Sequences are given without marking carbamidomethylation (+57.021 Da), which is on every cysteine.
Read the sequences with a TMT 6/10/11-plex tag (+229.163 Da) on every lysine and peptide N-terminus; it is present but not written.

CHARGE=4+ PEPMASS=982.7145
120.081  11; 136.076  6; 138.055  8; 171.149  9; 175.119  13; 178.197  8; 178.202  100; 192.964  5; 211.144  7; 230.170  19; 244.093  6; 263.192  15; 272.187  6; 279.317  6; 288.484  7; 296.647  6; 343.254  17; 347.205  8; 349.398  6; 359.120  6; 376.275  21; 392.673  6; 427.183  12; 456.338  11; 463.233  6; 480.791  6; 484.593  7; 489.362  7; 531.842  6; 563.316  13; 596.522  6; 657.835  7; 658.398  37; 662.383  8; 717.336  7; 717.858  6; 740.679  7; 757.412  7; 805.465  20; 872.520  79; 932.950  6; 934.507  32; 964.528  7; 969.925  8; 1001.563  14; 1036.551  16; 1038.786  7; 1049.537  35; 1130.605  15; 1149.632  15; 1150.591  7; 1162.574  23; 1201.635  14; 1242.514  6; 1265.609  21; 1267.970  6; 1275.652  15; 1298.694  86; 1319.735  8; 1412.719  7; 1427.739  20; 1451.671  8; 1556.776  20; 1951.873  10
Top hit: LISDFEDTDGEGGAYTDNELEEPAEEPLVSSITR
Estimated probability: 99%
Molecular formula: C165[13C]4H260N39[15N]O67
Theoretical neutral mass: 3926.8272 Da
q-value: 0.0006
Species: Mus musculus
Order not shown by the fragments: S3-D4, G10-E11, G12-L20, P27-L28, S30-T33
Peak assignments: 120.081 is immonium F | 136.076 is immonium Y | 175.119 is y1 | 211.144 is int. PL | 230.170 is tag ion | 244.093 is int. NE | 343.254 is b1 | 359.120 is int. DNE | 427.183 is int. EEPA | 456.338 is b2 | 563.316 is y5 | 658.398 is b4 | 662.383 is y6 | 805.465 is b5 | 872.520 is y8 | 934.507 is b6 | 1001.563 is y9 | 1049.537 is b7 | 1130.605 is y10 | 1150.591 is b8 | 1201.635 is y11 | 1265.609 is b9 | 1298.694 is y12 | 1427.739 is y13 | 1451.671 is b11 | 1556.776 is y14

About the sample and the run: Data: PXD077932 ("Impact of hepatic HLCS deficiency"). The analysed material came from Mus musculus. Sample conditions: run type: fraction series; material: liver; genotype: Hlcs floxed; time: 24 h fasted; tmt mix: eGFP-injected control and iCre-injected Hlcs liver knockout; fraction: 23. The proteins underwent trypsin digestion. Setup: Orbitrap Fusion Lumos, HCD.